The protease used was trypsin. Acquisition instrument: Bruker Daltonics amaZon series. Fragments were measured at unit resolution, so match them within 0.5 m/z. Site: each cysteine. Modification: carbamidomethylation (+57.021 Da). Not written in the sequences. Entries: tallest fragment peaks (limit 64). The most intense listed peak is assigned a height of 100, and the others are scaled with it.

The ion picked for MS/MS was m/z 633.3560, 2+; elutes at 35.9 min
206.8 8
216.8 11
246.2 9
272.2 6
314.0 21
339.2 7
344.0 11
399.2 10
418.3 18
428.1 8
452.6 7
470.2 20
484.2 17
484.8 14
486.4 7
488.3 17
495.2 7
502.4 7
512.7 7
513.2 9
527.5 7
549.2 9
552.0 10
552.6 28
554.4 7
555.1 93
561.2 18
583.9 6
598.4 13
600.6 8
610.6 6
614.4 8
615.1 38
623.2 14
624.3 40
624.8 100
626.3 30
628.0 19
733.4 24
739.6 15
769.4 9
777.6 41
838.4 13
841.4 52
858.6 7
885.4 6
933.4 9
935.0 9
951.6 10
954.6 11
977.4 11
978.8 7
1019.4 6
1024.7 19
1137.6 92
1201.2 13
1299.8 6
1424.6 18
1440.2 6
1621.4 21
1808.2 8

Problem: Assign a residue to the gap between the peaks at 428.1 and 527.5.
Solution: The two peaks differ by 99.4; this matches valine (V), residue mass 99.1.

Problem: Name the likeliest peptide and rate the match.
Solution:
  KIADVIHAENR: very strong, 99%

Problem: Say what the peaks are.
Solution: 272.2 is y2-NH3; 314.0 is y5(2+); 418.3 is y3; 428.1 is b4; 513.2 is y9(2+); 527.5 is b5; 624.8 is parent-H2O(2+); 626.3 is y5; 739.6 is y6; 777.6 is b7; 838.4 is y7; 977.4 is b9; 1024.7 is y9; 1137.6 is y10

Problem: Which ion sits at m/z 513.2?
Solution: m/z 513.2 = y9(2+); the last 9 residues (ADVIHAENR), charge 2+.